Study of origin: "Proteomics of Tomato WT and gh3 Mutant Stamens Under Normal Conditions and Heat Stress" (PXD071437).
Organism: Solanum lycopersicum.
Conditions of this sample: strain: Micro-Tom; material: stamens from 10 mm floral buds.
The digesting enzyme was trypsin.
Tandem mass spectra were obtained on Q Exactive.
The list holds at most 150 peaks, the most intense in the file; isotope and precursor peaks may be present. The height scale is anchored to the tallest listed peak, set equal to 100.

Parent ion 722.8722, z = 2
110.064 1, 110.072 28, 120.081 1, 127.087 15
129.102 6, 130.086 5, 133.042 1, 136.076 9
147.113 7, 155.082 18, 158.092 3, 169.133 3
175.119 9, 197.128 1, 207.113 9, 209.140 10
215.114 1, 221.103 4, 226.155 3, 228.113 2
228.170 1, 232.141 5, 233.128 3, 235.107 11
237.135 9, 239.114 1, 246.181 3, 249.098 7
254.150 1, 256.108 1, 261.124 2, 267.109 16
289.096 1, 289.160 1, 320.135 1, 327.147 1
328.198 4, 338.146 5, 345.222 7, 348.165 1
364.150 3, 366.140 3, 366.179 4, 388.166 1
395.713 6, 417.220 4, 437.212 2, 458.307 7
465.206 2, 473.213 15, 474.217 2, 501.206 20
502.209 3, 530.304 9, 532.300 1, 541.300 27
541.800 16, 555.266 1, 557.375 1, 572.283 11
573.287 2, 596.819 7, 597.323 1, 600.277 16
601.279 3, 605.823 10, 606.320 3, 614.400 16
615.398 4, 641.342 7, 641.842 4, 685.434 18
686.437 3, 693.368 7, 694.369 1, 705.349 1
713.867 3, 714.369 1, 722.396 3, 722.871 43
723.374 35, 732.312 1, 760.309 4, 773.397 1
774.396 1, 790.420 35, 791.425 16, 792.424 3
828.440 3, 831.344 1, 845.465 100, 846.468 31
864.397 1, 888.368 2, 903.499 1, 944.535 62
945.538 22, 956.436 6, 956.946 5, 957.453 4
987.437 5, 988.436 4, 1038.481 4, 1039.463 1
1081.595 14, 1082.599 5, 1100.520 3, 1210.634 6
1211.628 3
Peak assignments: [(175.119, "y1"), (232.141, "y2"), (345.222, "y3"), (458.307, "y4"), (557.375, "y5"), (614.400, "y6"), (685.434, "y7"), (845.465, "y8"), (944.535, "y9"), (1081.595, "y10"), (541.300, "y10++"), (1210.634, "y11"), (605.823, "y11++"), (641.342, "y12++"), (235.107, "b2"), (364.150, "b3"), (501.206, "b4"), (600.277, "b5"), (760.309, "b6"), (831.344, "b7"), (888.368, "b8"), (987.437, "b9"), (1100.520, "b10"), (158.092, "y1-NH3"), (215.114, "y2-NH3"), (328.198, "y3-NH3"), (828.440, "y8-NH3"), (596.819, "y11-H2O++"), (207.113, "a2"), (473.213, "a4"), (572.283, "a5"), (732.312, "a6"), (713.867, "prec-H2O++"), (722.871, "prec++"), (209.140, "int HV-CO"), (237.135, "int HV"), (239.114, "int EH-CO"), (249.098, "int EH-H2O"), (267.109, "int EH"), (289.096, "int C[+57.0215]AG"), (320.135, "int AEH-H2O"), (338.146, "int AEH"), (348.165, "int EHV-H2O"), (366.179, "int EHV"), (388.166, "int VC[+57.0215]AG"), (437.212, "int AEHV"), (110.072, "imm H"), (133.042, "imm C(cam)"), (136.076, "imm Y"), (474.217, "a4 isotope"), (502.209, "b4 isotope"), (541.800, "y10++ isotope"), (573.287, "a5 isotope"), (597.323, "y11-H2O++ isotope"), (601.279, "b5 isotope"), (606.320, "y11++ isotope"), (615.398, "y6 isotope"), (641.842, "y12++ isotope"), (686.437, "y7 isotope"), (714.369, "prec-H2O++ isotope"), (723.374, "prec++ isotope"), (846.468, "y8 isotope"), (945.538, "y9 isotope"), (988.436, "b9 isotope"), (1082.599, "y10 isotope"), (1211.628, "y11 isotope")]
Candidates, best first:
1) YAEHVC[+57.0215]AGVILGR 0.99
Modifications: carbamidomethylation on C6
Elemental formula: C63H101N19O18S
Theoretical neutral mass: 1443.7293 Da
Error: +0.4 ppm
Explained intensity: 78%
Backbone bonds with an ion: 12 of 12
Observed mass: 1443.730 Da
Residues the ladder does not order: none